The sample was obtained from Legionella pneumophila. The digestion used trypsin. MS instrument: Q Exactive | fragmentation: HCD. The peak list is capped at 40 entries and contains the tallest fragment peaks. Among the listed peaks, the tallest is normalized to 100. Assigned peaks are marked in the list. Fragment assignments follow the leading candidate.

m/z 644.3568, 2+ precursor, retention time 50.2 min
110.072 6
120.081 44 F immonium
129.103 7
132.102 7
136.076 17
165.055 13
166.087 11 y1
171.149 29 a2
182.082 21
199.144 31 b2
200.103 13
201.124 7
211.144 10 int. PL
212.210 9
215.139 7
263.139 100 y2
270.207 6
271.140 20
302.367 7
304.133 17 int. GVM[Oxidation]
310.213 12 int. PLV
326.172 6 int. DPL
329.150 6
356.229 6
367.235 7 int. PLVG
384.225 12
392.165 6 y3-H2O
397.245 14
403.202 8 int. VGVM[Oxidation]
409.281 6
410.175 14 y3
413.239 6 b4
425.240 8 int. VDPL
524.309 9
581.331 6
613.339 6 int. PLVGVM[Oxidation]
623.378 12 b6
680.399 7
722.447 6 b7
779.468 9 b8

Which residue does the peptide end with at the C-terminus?
It is phenylalanine (F).

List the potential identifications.
VVVDPLVGVM[Oxidation]PF - firm, 99%